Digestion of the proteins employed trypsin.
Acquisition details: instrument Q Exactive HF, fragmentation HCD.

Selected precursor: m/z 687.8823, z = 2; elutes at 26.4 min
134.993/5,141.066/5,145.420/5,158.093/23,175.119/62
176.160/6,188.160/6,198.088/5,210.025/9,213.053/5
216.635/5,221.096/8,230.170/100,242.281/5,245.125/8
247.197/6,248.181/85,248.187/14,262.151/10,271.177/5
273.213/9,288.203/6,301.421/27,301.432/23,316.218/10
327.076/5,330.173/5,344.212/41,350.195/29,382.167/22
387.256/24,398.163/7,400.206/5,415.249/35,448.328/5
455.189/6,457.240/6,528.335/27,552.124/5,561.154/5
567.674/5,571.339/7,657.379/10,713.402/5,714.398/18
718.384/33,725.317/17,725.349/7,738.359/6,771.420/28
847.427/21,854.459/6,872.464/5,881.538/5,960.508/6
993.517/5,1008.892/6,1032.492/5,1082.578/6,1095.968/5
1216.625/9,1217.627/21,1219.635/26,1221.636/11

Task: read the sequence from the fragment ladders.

Precursor record: m/z 687.8823 | charge 2+ | neutral mass 1373.750 Da.

y ladder from the C-terminus, baseline water + proton = 19.018:
y1 175.119: +156.101 = R
y2 262.151: +87.032 = S
y ion 718.384: +456.233 = unidentified residues
y ion 847.427: +129.043 = E
y ion 960.508: +113.081 = L/I
MH+ minus the last y ion: 414.25 = possibly A + N, or G + Q, after taking off the terminal +229.16 (order not shown)

Here is the b series, read from the N-terminus and starting from a proton (1.007):
b1 344.212: +343.205 = N with the terminal +229.16
b2 415.249: +71.037 = A
b3 528.335: +113.086 = L/I
b4 657.379: +129.044 = E
b5 714.398: +57.019 = G
b6 771.420: +57.022 = G
b7 872.464: +101.044 = T

Between the cleavages of b 872.464 and y 262.151, by the precursor mass: 241.15 = possibly L/I + Q (order not shown)

From these steps alone: [+229.1629]-NALEGGT<241.15>SR. L is written for L/I.

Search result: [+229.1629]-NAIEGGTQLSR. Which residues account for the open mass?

The gap of 241.15 is QL, calculated 241.143.
Peptide mass: 1373.747 Da (calculated).

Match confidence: near certain
Marked peaks: 175.12 = y1, 262.15 = y2, 718.38 = y7, 847.43 = y8, 960.51 = y9, 344.21 = b1, 415.25 = b2, 528.34 = b3, 657.38 = b4, 714.40 = b5, 771.42 = b6, 872.46 = b7, 158.09 = y1-17, 245.13 = y2-17, 854.46 = b7-18, 316.22 = a1, 387.26 = a2, 230.17 = whole tag